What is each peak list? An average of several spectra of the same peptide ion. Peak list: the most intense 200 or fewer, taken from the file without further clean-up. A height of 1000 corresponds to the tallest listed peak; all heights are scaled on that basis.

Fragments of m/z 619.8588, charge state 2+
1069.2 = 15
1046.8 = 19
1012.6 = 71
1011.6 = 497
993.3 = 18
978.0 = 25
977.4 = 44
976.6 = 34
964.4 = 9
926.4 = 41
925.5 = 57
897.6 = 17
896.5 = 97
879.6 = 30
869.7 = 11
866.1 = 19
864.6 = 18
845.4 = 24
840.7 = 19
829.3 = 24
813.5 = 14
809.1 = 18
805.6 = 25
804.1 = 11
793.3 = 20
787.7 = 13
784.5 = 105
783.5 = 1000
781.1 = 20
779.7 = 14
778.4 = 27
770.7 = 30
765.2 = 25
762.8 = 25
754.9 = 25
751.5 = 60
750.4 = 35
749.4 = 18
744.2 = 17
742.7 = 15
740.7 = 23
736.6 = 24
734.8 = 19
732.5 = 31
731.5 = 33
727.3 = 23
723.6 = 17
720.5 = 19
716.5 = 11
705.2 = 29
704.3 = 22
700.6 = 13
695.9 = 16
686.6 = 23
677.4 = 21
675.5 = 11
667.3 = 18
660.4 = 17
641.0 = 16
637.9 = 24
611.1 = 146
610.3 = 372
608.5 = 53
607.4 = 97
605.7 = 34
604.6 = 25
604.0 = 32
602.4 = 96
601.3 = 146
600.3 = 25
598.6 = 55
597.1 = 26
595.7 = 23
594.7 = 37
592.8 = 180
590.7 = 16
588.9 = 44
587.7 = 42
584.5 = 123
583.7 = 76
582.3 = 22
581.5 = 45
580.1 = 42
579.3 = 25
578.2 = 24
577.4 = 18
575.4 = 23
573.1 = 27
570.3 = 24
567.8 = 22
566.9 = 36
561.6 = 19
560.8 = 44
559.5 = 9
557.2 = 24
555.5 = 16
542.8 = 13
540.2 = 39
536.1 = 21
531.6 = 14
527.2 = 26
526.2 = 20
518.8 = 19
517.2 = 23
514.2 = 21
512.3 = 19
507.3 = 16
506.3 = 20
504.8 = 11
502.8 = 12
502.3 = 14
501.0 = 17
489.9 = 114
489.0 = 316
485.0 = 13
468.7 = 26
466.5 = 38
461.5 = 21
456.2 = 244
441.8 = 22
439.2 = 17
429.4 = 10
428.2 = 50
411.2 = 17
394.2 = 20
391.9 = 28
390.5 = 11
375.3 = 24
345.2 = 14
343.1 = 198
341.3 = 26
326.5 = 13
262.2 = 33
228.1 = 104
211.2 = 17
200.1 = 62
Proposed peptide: NIDLPPTLLSR
Confidence in the match: firm
Mods: none; Elemental formula: C55H95N15O17; Share of listed intensity explained: 37%; Backbone bonds with an ion: 6 of 10
Matched peaks: 200.1 = a2; 228.1 = b2; 262.2 = y2; 343.1 = b3; 375.3 = y3; 428.2 = a4; 456.2 = b4; 751.5 = b7; 783.5 = y7; 784.5 = y7 M+1; 896.5 = y8; 897.6 = y8 M+1; 1011.6 = y9; 1012.6 = y9 M+1

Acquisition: The sample originates from Schizosaccharomyces pombe. The fragments were produced by CID. Fragment m/z values are accurate only to about 0.5.